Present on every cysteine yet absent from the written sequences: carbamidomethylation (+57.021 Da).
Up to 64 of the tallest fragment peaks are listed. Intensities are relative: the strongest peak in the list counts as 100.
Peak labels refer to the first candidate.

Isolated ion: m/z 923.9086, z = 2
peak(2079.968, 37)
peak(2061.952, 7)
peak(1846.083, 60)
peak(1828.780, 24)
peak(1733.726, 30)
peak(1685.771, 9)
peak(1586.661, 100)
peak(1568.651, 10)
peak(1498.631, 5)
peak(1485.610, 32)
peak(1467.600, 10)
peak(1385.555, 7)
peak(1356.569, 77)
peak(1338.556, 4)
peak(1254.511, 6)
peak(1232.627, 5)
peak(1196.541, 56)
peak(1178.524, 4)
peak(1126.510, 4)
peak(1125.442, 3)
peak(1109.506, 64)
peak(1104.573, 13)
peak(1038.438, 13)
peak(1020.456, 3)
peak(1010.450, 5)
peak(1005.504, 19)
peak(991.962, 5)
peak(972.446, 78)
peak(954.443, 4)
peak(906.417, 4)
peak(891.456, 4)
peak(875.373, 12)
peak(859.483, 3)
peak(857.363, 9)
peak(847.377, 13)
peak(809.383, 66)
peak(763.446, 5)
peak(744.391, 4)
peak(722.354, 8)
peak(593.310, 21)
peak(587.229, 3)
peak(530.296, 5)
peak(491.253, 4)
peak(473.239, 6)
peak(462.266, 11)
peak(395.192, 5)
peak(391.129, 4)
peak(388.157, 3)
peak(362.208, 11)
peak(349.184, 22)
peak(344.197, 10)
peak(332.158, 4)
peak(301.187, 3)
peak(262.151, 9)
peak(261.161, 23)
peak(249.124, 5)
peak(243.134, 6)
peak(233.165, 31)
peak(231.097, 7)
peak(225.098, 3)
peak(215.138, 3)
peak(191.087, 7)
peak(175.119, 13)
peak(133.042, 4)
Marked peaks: 133.042 = imm(C(cam)); 175.119 = y_1+; 225.098 = internal SH; 231.097 = internal TE; 233.165 = a_2+; 249.124 = internal FT; 261.161 = b_2+; 262.151 = y_2+; 332.158 = y_3-NH3+; 344.197 = b_3-H2O+; 349.184 = y_3+; 362.208 = b_3+; 391.129 = internal TEC; 462.266 = y_4+; 473.239 = b_4-H2O+; 491.253 = b_4+; 593.310 = y_5+; 722.354 = y_6+; 809.383 = y_7+; 847.377 = a_7+; 857.363 = b_7-H2O+; 875.373 = b_7+; 954.443 = y_8-H2O+; 972.446 = y_8+; 1038.438 = b_8+; 1109.506 = y_9+; 1178.524 = y_10-H2O+; 1196.541 = y_10+; 1254.511 = b_10+; 1338.556 = y_11-H2O+; 1356.569 = y_11+; 1385.555 = b_11+; 1467.600 = y_12-H2O+; 1485.610 = y_12+; 1498.631 = b_12+; 1568.651 = y_13-H2O+; 1586.661 = y_13+; 1733.726 = y_14+
Peptide call: LFTECSHYSEMISSR
Posterior probability: 99%
Other contenders: none
Error: +0.0 ppm | Matched intensity: 76% | Backbone bonds with an ion: 14 of 14 | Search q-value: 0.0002 | Protein match: Pyruvate dehydrogenase (Ubiquinone) (poxB, A0ABY3YVT6) | Protein's organism: Streptomyces rimosus | Neutral mass: 1845.803 Da | Residues whose order the peaks leave open: none

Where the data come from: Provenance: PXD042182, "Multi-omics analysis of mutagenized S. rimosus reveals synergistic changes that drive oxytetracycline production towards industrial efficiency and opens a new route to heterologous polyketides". Sample origin: Streptomyces rimosus subsp. rimosus. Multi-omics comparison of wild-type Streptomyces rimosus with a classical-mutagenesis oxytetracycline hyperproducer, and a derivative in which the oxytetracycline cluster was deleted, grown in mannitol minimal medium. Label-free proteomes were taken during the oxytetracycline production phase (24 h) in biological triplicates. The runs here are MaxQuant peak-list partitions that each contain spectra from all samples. Glass-bead lysis in ammonium bicarbonate, trifluoroethanol, DTT/iodoacetamide, trypsin digestion, SepPak cleanup; nanoLC C18 67 min gradient on Q Exactive Plus, data-dependent top 10 HCD; MaxQuant label-free quantification. The sample: material: cells. Proteins were proteolysed with trypsin. Processing: isotope clusters collapsed and converted to charge 1; other peaks left as measured.